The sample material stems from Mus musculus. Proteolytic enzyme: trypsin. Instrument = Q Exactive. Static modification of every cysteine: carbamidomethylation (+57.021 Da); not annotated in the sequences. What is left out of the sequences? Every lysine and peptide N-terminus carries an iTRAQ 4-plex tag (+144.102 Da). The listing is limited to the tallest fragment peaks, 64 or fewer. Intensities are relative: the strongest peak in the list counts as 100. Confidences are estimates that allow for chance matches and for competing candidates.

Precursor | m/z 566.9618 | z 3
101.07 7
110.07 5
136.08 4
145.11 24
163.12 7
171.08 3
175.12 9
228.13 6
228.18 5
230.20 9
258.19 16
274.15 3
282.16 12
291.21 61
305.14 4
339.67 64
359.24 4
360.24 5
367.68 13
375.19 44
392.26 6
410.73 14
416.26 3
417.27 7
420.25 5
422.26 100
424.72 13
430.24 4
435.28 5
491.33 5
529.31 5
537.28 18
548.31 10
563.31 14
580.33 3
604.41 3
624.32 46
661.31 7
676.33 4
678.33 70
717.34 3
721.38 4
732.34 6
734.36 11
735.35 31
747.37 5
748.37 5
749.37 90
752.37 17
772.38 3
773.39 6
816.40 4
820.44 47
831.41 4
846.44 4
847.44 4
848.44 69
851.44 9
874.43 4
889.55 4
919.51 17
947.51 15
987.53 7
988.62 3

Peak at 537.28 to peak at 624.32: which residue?
The residue mass of serine (S) is 87.03, which matches the gap of 87.04.

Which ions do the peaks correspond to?
y1 +K (291.21); y2 +M (422.26); y3 +D (537.28); y4 +S (624.32); y5 +Q (752.37); y6 +V (851.44); b3 +RFD (563.31); b3^2+ (282.16); b4 +D (678.33); b4^2+ (339.67); b5 +A (749.37); b5^2+ (375.19); b6 +V (848.44); b6^2+ (424.72); b7 +V (947.51); y5-H2O (734.36); y5-NH3 (735.35); y5-H2O^2+ (367.68); b4-NH3 (661.31); b5-NH3 (732.34); b6-NH3 (831.41); a5 (721.38); a6 (820.44); a7 (919.51); internal VQ (228.13); Imm-Q (101.07); whole tag (145.11)

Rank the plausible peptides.
RFDDAVVQSDMK
Reliability: 99%

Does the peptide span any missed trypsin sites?
It contains 1, located after R1.

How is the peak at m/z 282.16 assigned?
m/z 282.16 is b3^2+: the first 3 residues (RFD), charge 2+.

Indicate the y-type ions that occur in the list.
y1, y2, y3, y4, y5 and y6.

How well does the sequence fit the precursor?
We calculate m/z 566.9623, so the error is -0.9 ppm.